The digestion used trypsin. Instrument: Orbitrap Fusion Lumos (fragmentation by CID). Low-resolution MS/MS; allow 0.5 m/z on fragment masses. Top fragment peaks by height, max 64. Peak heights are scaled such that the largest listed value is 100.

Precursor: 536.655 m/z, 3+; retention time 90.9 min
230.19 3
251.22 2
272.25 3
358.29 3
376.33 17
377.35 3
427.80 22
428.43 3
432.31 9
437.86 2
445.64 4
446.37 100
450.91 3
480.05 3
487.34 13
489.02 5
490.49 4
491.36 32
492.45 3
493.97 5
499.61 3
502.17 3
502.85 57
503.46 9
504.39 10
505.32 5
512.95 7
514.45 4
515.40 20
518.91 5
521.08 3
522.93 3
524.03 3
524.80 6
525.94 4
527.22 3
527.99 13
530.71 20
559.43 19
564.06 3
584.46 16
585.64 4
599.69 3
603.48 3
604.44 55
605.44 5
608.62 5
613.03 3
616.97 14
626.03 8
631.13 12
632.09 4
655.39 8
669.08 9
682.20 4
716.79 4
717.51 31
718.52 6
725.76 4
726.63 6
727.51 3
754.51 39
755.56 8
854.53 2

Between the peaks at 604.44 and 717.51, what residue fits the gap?
They sit 113.07 apart, and that matches leucine or isoleucine (L/I) (residue mass 113.08).

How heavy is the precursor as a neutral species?
The m/z less the proton mass (1.00728), all multiplied by 3, is 1606.943 Da.

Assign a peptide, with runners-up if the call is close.
(tmt)-QPEAVHLLDK(tmt)
Confidence in the match: 99%
Competing matches: none

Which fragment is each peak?
376.33: y1
377.35: y1 isotope
427.80: y5^2
446.37: b6^2
491.36: y2
492.45: y2 isotope
502.85: b7^2
512.95: y7^2
530.71: parent-H2O^3
559.43: b8^2
584.46: b3
585.64: b3 isotope
604.44: y3
605.44: y3 isotope
616.97: b9^2 or y9-H2O^2
626.03: y9^2
655.39: b4
717.51: y4
718.52: y4 isotope
754.51: b5
755.56: b5 isotope
854.53: y5

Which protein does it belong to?
Nuclear pore complex protein Nup205 (NUP205, Q92621), residues 32 to 41.